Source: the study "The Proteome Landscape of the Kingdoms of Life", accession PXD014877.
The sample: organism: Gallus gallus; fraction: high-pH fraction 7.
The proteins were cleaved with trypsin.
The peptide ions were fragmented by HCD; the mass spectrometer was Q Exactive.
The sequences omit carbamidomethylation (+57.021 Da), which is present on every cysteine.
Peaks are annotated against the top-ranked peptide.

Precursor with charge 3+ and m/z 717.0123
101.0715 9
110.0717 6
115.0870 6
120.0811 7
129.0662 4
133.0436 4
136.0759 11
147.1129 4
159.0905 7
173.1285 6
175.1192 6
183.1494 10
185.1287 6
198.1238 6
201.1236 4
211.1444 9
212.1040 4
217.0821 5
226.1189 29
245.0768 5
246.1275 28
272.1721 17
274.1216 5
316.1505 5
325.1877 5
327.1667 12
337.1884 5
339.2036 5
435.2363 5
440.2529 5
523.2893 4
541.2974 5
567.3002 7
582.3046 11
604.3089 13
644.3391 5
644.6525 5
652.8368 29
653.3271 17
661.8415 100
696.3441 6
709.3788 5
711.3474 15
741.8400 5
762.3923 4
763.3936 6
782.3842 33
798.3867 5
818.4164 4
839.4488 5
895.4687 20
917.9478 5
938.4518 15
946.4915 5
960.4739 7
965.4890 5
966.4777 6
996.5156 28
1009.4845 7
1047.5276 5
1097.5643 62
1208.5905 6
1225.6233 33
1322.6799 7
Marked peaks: 175.12 -> y1; 946.49 -> y8; 1047.53 -> y9; 938.45 -> y16(2+); 274.12 -> b2; 133.04 -> a1; 246.13 -> a2; 711.35 -> prec-NH3(3+); 110.07 -> immonium H; 136.08 -> immonium Y; 159.09 -> immonium W
Peptide: CITDVVYNHTAANSEWLR (weak, 45%)
Observed mass: 2148.015 Da